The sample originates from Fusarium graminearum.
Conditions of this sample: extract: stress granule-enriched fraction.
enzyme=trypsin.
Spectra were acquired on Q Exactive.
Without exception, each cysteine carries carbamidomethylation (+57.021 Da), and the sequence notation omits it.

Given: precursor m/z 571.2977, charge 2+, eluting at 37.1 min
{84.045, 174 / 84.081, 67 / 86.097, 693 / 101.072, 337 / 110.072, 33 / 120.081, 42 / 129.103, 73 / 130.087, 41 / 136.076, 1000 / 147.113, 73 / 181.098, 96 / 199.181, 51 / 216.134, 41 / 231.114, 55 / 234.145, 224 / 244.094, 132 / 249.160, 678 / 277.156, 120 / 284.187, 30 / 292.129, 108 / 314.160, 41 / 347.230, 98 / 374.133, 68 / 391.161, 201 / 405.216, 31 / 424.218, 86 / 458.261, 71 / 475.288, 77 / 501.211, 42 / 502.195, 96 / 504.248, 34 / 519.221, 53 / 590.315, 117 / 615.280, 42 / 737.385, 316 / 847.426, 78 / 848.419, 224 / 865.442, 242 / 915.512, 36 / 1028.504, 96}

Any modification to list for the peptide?
No modification to report.

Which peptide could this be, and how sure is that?
LYQFDQISK
Probability correct: 0.99

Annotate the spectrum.
147.11	y1
234.15	y2
347.23	y3
475.29	y4
590.32	y5
737.39	y6
865.44	y7
1028.50	y8
277.16	b2
405.22	b3
129.10	y1-H2O
130.09	y1-NH3
216.13	y2-H2O
458.26	y4-NH3
847.43	y7-H2O
848.42	y7-NH3
424.22	y7-H2O²⁺
249.16	a2
244.09	internal DQ
292.13	internal YQ
391.16	internal QFD
504.25	internal FDQI
519.22	internal QFDQ
84.05	imm. Q-NH3
84.08	imm. K-NH3
86.10	imm. L/I
101.07	imm. Q
120.08	imm. F
136.08	imm. Y

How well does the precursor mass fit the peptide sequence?
Theoretical m/z 571.2980; mass error -0.6 ppm.